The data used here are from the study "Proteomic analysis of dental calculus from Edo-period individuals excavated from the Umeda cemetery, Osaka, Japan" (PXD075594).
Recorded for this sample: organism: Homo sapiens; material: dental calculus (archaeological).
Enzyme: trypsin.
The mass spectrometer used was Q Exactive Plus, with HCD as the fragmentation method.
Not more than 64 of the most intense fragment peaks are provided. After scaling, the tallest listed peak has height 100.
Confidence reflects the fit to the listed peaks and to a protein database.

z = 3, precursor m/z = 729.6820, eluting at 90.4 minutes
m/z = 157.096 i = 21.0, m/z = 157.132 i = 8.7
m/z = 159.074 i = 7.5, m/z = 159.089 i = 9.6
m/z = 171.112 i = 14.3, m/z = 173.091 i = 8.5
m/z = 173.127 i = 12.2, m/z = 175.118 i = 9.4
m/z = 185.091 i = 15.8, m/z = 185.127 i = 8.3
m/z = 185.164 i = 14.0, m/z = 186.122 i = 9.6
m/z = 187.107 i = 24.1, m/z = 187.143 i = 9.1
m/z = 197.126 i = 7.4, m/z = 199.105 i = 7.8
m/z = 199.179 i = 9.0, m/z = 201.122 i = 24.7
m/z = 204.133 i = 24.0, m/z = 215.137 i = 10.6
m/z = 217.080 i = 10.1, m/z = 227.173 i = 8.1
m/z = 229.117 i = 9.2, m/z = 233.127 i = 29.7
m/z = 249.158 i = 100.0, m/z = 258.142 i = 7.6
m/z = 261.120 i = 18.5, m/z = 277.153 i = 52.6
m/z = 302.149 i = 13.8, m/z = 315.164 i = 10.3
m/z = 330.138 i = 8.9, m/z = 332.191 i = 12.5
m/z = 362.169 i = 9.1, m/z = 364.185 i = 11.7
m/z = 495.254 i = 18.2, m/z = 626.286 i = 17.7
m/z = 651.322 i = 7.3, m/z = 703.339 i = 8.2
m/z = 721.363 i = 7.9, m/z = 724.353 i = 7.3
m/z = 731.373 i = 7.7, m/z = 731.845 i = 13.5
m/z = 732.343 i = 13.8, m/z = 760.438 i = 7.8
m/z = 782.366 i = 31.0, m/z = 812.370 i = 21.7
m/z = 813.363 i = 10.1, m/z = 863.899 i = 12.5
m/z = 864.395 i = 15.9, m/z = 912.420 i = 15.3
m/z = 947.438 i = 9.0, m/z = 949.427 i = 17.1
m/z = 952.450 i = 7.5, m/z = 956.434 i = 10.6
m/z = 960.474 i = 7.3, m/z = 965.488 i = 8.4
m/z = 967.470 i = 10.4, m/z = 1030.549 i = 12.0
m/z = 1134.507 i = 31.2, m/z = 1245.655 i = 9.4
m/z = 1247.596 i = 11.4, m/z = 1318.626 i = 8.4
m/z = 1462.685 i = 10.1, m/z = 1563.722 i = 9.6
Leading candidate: YLSPYTGSAIGQHWMYQGK - 0.99
Modified residues: none; Chemical formula: C101H143N25O28S; Calculated mass: 2186.0255 Da; Precursor error: -0.6 ppm; Share of listed intensity explained: 73%; Bonds covered: 15 of 18; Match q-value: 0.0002; Order not fixed by the main ion series: Y1-L2, G11-Q12, G18-K19
Annotated peaks: internal SP-CO (157.10), internal AI-CO (157.13), internal TG (159.07), Imm-W (159.09), internal IG (171.11), internal LS-CO (173.13), internal SP (185.09), internal AI (185.13), y2-H2O (186.12), y2-NH3 (187.11), internal LS (201.12), y2 (204.13), internal PY-CO (233.13), a2 (249.16), internal PY (261.12), b2 (277.15), y3-NH3 (315.16), y3 (332.19), internal PYT (362.17), b3 (364.19), y4 (495.25), y5 (626.29), y12^2 (703.34), y13^2 (731.85), y13^2 isotope (732.34), b7 (782.37), y6 (812.37), y15^2 (863.90), y15^2 isotope (864.40), y16^2 (912.42), y7 (949.43), y9 (1134.51), y10 (1247.60), y11 (1318.63), y13 (1462.69), y14 (1563.72)